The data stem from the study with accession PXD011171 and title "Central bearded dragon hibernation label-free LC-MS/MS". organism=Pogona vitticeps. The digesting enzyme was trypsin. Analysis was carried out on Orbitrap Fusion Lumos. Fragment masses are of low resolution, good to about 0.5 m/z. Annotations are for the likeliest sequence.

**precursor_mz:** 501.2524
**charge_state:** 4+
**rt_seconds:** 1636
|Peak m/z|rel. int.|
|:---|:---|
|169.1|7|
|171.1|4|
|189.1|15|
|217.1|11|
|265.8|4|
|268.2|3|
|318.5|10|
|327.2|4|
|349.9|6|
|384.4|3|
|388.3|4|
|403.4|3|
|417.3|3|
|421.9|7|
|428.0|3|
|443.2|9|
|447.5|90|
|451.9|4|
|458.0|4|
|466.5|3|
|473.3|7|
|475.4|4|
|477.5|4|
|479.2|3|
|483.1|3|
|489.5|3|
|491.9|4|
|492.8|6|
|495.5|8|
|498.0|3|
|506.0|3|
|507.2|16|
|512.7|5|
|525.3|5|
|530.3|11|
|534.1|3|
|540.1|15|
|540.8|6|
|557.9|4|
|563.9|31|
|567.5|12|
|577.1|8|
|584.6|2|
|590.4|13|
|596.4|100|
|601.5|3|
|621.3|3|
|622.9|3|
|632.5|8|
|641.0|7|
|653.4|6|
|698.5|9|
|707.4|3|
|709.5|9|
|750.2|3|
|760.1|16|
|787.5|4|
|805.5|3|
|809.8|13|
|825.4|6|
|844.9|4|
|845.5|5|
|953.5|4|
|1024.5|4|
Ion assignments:
mz,ion
596.4,y16+++
563.9,y15+++
507.2,y13+++ or y4-H2O
760.1,y13++
189.1,a2
540.1,y14+++
809.8,y14++
217.1,b2
709.5,y12++
577.1,y10++
641.0,y11++
653.4,y5
825.4,y7
1024.5,y9
388.3,y3
953.5,y8
Proposed peptides: {"SEPAVTHQKAQGDQHVNR": "high"}
Formula: C82H132N30O29; Theoretical neutral mass: 2000.9776 Da; Precursor error: +1.4 ppm; Intensity explained: 45%